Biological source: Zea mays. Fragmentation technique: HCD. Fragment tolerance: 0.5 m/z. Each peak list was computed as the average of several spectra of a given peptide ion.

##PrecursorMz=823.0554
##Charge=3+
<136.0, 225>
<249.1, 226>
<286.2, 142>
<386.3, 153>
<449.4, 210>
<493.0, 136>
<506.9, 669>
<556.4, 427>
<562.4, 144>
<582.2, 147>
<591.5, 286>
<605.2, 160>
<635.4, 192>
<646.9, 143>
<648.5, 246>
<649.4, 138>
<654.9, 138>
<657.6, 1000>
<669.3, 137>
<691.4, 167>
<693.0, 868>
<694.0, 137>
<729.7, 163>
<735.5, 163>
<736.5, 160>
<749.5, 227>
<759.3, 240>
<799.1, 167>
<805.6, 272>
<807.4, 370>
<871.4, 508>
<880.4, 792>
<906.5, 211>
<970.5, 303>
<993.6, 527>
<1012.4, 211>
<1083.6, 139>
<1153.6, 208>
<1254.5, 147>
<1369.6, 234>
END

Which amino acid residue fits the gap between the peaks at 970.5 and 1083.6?
The gap equals 113.1 and corresponds to leucine or isoleucine (L/I), which has a residue mass of 113.1.

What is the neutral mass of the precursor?
2466.144 Da, obtained as 3 × (m/z − 1.00728).

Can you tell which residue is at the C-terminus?
Lysine [K].

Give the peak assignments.
136.0: Imm-Y, 506.9: b9^2+, 556.4: b10^2+, 562.4: b16^3+, 582.2: y5, 635.4: y12^2+, 648.5: b12-H2O^2+, 657.6: b12^2+, 669.3: y6, 693.0: b13^2+, 735.5: b7, 749.5: b14^2+, 799.1: b15^2+, 871.4: y8, 880.4: b8-H2O, 970.5: y9, 1012.4: b9, 1083.6: y10

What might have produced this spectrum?
RPSHLSGYNVSDALVSDSSNSM(+15.99)K - 99%

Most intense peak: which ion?
mz=657.6; ion=b12^2+; description=the first 12 residues (RPSHLSGYNVSD), charge 2+